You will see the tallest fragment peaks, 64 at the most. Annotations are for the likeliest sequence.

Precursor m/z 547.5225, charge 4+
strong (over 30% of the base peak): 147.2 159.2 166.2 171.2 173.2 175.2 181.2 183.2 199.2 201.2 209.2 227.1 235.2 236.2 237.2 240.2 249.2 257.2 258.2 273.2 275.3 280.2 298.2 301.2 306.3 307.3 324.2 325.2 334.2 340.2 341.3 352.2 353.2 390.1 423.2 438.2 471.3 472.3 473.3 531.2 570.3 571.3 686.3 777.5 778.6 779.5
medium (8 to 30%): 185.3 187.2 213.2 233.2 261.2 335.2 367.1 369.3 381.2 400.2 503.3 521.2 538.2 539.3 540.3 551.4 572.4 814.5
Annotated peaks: {"y1": 147.2, "immonium W": 159.2, "y2": 275.3, "a2": 306.3, "b2": 334.2, "y3": 438.2, "b3": 471.3, "y4": 551.4, "b4": 570.3, "y6": 777.5}
Best candidate: FWHVDQPTVYHPELYQK, probability 0.99
Modifications: none
Elemental formula: C105H143N25O27
Monoisotopic mass: 2186.0585 Da
Precursor mass error: +1.1 ppm
Matched intensity: 19%
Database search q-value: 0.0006
Protein: Hexamerin 70b (Hex70b, Q6J4Q1)
Specificity: one end was not made by the enzyme

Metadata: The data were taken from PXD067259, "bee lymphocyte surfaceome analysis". Species sampled: Apis mellifera. Peptides were produced with trypsin as the protease. The fragmentation method was HCD, and the measurements were made on Orbitrap Exploris 240. Fragment m/z values are accurate only to about 0.5.